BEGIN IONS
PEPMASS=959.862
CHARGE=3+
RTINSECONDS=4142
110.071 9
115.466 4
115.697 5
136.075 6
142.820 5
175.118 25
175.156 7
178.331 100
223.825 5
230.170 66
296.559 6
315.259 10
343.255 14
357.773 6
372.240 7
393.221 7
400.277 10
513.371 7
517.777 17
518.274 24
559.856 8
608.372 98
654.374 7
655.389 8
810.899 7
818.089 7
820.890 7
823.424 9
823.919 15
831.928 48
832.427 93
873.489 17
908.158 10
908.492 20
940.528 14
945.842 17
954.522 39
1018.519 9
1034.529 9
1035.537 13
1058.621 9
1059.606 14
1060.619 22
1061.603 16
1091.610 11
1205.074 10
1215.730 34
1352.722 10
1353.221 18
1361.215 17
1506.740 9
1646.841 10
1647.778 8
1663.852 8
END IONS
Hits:
1) (tmt)-LGIEK(tmt)TDPTTLTDEEINRFAR - fairly confident, 90%
Mods: a TMT 6/10/11-plex tag on the N-terminus and a TMT 6/10/11-plex tag on K5 | Formula: C120[13C]8H211N31[15N]2O41 | Calculated monoisotopic mass: 2876.5649 Da | Bonds covered: 6 of 20 | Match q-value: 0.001 | Protein match: C-1-tetrahydrofolate synthase, cytoplasmic (MTHFD1, P11586) | Position in protein: 500-520 | Order taken from the database: I3-D7, P8-D13, E14-R18, F19-A20
Ions assigned: 608.372: b7++, 832.427: y14++ 13C, 230.170: whole tag, 831.928: y14++, 1215.730: b7+, 175.118: y1+, 517.777: y8++, 823.919: y14-NH3++ 13C, 343.255: b1+, 400.277: b2+, 315.259: a1+, 823.424: y14-NH3++, 1034.529: y8+, 393.221: y3+

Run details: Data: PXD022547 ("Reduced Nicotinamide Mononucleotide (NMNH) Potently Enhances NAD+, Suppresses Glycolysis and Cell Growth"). Origin (species): Homo sapiens. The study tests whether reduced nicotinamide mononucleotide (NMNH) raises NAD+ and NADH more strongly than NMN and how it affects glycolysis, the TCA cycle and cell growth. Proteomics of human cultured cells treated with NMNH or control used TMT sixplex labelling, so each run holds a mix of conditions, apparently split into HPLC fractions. Proteins extracted in 8 M urea, reduced, alkylated, trypsin digested 14 h, TMT sixplex labelled, pooled, desalted, HPLC fractionated; nano-LC-MS/MS on Orbitrap Fusion Lumos in data-dependent acquisition. Conditions of this sample: material: cultured cells. The proteins had been digested by trypsin. Spectra were recorded on Orbitrap Fusion Lumos using HCD fragmentation.